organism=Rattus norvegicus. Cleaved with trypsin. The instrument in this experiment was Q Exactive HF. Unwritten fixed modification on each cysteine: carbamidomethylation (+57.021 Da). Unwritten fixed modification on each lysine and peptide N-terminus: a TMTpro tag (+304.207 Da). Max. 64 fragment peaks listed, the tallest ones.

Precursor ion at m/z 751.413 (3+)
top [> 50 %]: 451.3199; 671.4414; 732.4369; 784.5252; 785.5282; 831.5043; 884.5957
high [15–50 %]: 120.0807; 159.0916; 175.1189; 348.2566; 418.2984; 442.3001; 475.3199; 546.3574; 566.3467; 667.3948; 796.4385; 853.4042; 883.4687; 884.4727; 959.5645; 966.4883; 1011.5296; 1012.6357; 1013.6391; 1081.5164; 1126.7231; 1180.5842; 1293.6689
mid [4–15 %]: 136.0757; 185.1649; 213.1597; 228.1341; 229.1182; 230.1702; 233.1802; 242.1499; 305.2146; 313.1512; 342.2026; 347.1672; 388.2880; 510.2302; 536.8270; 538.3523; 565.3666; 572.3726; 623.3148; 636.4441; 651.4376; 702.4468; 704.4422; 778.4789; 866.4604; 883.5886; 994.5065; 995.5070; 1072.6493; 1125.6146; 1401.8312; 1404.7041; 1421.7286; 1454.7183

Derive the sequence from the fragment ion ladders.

A precursor at m/z 751.413 with charge 3+ means a neutral mass of 2251.217 Da.

y-ion series, C-terminus onward, starting at 19.018 (water plus a proton):
y1 175.1189: +156.1011 = R
y3 347.1672: +172.0483 = a gap that may be D + G (this step gives no order)
y4 510.2302: +163.0630 = Y
y5 623.3148: +113.0846 = L/I
y7 853.4042: +230.0894 = a gap that may be E + T, or M + V (this step gives no order)
y8 966.4883: +113.0841 = L/I
y9 1081.5164: +115.0281 = D
y10 1180.5842: +99.0678 = V
y11 1293.6689: +113.0847 = L/I
y12 1421.7286: +128.0597 = Q
Going from the last y ion to the whole peptide (MH+): 830.50 = unidentified residues

b-ion series, N-terminus onward, starting at 1.007 (a proton):
b1 418.2984: +417.2911 = L/I with the terminal +304.21
b2 546.3574: +128.0590 = Q
b3 732.4369: +186.0795 = W
b4 831.5043: +99.0674 = V
b5 959.5645: +128.0602 = Q
b6 1072.6493: +113.0848 = L/I

Sequence with mass gaps: LQWVQLVDL(230.0894 Da)LY(172.0483 Da)R. Any L could be I.

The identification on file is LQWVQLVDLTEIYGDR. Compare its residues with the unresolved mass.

- TE: calculated 230.090, observed 230.0894
- GD: calculated 172.048, observed 172.0483
Peptide mass: 2251.217 Da (calculated).

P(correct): 99%
Annotated peaks:
mz,ion
136.0757,imm. Y
159.0916,imm. W
175.1189,y(1)
305.2146,cleaved tag
347.1672,y(3)
418.2984,b(1)
510.2302,y(4)
546.3574,b(2)
623.3148,y(5)
704.4422,a(3)
732.4369,b(3)
831.5043,b(4)
853.4042,y(7)
959.5645,b(5)
966.4883,y(8)
1072.6493,b(6)
1081.5164,y(9)
1180.5842,y(10)
1293.6689,y(11)
1404.7041,y(12)-NH3
1421.7286,y(12)